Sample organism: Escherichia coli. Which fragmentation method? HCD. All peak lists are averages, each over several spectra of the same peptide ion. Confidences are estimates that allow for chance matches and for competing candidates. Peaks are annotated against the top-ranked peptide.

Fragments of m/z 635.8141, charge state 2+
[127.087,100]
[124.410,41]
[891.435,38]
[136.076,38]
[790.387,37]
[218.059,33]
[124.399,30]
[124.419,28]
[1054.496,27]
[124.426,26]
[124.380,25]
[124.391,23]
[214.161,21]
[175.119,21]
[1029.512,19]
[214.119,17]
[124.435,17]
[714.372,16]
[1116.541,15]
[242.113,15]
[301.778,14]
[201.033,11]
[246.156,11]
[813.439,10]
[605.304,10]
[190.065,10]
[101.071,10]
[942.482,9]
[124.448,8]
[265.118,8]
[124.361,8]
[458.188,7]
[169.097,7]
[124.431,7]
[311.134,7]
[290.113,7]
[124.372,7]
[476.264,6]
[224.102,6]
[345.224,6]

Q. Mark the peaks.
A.
175.119,y1 +R
246.156,y2 +A
714.372,y6
813.439,y7 +V
942.482,y8 +E
1029.512,y9 +S
1116.541,y10 +S
242.113,b2 +(+57.02)-PS
458.188,b4 +SE
224.102,b2-H2O
311.134,b3-H2O
127.087,a1
214.119,a2

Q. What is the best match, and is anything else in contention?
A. (+57.02)-PSSEVSMIHAR (99%)

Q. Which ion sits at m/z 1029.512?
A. The m/z 1029.512 peak is y9, meaning the last 9 residues (SEVSMIHAR), charge 1+.